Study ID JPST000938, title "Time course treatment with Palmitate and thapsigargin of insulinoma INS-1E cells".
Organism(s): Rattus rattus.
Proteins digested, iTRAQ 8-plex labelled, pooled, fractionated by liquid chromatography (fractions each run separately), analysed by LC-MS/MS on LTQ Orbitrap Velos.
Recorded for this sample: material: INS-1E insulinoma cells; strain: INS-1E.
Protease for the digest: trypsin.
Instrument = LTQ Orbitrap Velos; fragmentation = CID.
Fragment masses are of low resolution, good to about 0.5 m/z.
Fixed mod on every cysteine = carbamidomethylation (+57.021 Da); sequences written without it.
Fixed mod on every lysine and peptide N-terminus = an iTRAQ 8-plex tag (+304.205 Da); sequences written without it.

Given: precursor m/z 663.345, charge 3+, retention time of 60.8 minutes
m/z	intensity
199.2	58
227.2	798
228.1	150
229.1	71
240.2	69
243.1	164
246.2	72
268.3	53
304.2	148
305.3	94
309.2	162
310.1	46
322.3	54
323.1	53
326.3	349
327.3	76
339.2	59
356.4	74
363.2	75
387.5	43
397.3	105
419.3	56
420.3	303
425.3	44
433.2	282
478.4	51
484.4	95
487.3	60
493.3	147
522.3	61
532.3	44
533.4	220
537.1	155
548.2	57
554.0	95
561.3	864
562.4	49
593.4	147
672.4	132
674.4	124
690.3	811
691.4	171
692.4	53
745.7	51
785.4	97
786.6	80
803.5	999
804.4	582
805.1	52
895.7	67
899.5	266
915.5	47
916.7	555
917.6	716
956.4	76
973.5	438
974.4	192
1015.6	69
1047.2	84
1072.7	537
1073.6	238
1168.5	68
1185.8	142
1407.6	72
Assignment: DLDPNNVIIEQEER - very strong, 99%
Molecular formula: C77[13C]7H138N23[15N]O31
Monoisotopic mass: 1987.0165 Da
Bonds covered: 9 of 13
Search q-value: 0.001
Observed mass: 1987.013 Da
Order taken from the database: D3-N6, E13-R14
Labelled peaks:
y6	803.5
y4	561.3
y5	690.3
y6 isotope	804.4
y7	916.7
b7	1072.7
b6	973.5
b1	420.3
y3	433.2
y7-17	899.5
b7 isotope	1073.6
b2	533.4
b6 isotope	974.4
y5 isotope	691.4
b7^2	537.1
y2	304.2
b8^2	593.4
b8	1185.8
y5-18	672.4
b6-17	956.4
y8	1015.6
y4 isotope	562.4